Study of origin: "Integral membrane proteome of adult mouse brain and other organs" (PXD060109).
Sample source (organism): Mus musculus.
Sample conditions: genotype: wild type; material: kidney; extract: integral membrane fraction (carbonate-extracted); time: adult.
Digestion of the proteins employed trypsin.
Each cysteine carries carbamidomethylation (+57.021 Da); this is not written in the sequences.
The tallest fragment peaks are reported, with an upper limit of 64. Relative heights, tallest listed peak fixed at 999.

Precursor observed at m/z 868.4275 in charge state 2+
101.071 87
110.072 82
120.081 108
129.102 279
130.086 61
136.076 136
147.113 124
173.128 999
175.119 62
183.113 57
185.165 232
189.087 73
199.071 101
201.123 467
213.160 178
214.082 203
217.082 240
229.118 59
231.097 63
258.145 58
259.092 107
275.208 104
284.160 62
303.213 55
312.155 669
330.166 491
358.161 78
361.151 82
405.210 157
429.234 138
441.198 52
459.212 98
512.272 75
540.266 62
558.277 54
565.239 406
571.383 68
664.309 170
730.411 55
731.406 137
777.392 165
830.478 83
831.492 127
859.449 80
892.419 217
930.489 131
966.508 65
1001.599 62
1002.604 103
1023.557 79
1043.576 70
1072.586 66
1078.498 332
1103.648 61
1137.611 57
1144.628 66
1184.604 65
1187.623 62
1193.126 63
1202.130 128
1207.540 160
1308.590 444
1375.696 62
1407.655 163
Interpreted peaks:
214.082	b2
731.406	y6
120.081	F immonium
101.071	Q immonium
830.478	y7
361.151	b3
1072.586	y9
1375.696	y12
175.119	y1
1187.623	y10
303.213	y2
Candidates, best first: {"[Formyl]-GQFSTDELVAEVEKR": "35%"}